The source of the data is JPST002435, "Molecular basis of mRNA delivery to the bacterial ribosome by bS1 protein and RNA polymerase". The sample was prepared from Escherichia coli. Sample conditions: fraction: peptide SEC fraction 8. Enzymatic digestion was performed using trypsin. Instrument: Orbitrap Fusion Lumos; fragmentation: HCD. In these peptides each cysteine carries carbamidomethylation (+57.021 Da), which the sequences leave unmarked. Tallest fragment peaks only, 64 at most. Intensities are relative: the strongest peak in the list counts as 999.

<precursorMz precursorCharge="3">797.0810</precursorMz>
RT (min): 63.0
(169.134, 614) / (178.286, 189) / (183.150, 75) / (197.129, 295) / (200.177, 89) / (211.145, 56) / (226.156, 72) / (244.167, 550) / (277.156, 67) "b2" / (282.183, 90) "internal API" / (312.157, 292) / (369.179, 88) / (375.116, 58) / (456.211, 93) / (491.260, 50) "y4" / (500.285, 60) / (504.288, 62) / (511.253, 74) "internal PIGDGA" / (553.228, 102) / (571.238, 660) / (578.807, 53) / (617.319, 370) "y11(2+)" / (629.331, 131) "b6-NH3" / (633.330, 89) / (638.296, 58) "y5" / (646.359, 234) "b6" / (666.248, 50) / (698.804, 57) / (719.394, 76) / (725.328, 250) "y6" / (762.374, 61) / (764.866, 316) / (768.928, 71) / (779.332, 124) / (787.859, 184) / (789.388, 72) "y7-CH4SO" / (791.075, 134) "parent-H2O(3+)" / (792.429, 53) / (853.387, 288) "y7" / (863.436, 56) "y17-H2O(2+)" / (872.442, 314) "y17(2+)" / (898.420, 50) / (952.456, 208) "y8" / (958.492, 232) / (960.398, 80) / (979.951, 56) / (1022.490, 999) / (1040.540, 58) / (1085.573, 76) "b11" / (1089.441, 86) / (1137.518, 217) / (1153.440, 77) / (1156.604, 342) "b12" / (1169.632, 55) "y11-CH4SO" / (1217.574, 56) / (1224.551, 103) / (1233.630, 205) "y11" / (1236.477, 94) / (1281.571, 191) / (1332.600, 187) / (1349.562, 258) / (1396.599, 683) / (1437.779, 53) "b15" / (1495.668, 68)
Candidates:
* IYVGNVPIGDGAPIAVQSM(ox)TNTR, 90%
Modifications: oxidation on M19
Chemical formula: C103H169N29O34S
Monoisotopic mass: 2388.2107 Da
Precursor error: +4.4 ppm
Cleavages seen: 9 of 22
Source protein: 4-hydroxy-3-methylbut-2-en-1-yl diphosphate synthase (flavodoxin) (ispG, P62622)
Position in protein: 15-37
Observed mass: 2388.221 Da